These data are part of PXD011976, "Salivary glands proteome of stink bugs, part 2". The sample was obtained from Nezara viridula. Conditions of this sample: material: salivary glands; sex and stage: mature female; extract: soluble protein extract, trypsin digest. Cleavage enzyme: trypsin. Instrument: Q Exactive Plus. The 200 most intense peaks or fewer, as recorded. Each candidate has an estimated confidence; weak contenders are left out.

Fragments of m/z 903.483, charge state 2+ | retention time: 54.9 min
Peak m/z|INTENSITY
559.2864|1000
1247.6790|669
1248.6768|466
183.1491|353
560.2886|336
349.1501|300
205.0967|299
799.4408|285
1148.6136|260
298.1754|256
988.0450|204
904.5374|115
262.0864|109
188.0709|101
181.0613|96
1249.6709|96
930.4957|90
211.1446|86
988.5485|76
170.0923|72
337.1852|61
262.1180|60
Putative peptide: KIGYNPASVAFVPISGW [0.90]
Modifications: none
Molecular formula: C87H128N20O22
Monoisotopic mass: 1804.9512 Da
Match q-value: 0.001
Residues the ladder does not order: K1-V9, A10-F11, P13-I14
Assigned peaks: y1 +W 205.0967 | y2 +G 262.1180 | y3 +S 349.1501 | y5 +PI 559.2864 | b9 930.4957 | b11 +AF 1148.6136 | b12 +V 1247.6790 | int PI-CO 183.1491 | int PI 211.1446 | int PIS 298.1754 | y5+i 560.2886 | b12+i 1248.6768 | b12+2i 1249.6709